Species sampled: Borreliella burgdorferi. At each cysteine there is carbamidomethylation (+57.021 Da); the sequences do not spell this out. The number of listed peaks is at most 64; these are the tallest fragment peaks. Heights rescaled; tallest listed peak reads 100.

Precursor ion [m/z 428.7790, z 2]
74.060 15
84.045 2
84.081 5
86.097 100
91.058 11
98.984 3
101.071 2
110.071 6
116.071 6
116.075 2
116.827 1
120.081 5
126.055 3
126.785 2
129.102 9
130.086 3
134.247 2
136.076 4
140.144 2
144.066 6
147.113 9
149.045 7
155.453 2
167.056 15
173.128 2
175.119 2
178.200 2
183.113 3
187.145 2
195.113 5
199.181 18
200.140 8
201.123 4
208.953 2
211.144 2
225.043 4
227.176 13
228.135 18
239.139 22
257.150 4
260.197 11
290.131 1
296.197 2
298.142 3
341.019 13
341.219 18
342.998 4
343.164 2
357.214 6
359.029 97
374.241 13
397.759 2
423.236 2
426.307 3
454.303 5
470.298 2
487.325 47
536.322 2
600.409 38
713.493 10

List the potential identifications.
* [Acetyl]-TLINILK, 90%
* [Acetyl]-TLIINLK, 5%

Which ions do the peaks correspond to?
y1	147.113
y2	260.197
y4	487.325
y5	600.409
y6	713.493
b1	144.066
b2	257.150
y1-H2O	129.102
y1-NH3	130.086
y4-NH3	470.298
b2-H2O	239.139
a1	116.071
internal LI-CO	199.181
internal IN-CO	200.140
internal LI	227.176
internal IN	228.135
internal LIN	341.219
internal LINI	454.303
T immonium	74.060
K-NH3 immonium	84.081
L/I immonium	86.097